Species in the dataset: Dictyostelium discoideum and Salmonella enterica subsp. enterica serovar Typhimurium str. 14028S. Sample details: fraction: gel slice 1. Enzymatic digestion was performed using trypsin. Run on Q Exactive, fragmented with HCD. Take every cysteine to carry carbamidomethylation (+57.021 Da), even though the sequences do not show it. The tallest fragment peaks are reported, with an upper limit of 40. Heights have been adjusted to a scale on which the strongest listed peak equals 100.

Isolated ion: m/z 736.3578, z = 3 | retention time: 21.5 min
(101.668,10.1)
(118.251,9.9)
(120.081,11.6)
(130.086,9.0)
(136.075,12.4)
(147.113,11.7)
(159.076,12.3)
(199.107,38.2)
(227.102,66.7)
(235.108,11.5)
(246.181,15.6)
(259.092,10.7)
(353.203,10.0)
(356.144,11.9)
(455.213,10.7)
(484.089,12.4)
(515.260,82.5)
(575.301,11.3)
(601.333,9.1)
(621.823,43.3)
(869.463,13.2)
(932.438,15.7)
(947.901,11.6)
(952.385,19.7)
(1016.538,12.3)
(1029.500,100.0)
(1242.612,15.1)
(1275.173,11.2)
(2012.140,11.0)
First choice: SAVDTDFTDILPEEVAEEVK [high]
Modified residues: none
Precursor error: -0.6 ppm
Intensity explained: 66%
Backbone bonds with an ion: 6 of 19
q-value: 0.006
Protein's organism: Dictyostelium discoideum
Precursor neutral mass: 2206.052 Da
Fragment annotation:
m/z 120.081: F immonium
m/z 130.086: y1-17
m/z 147.113: y1
m/z 159.076: b2
m/z 199.107: internal PE-28
m/z 227.102: internal PE
m/z 246.181: y2
m/z 259.092: internal EE
m/z 356.144: internal PEE
m/z 455.213: internal PEEV
m/z 515.260: y9^2
m/z 575.301: y5
m/z 952.385: b9
m/z 1029.500: y9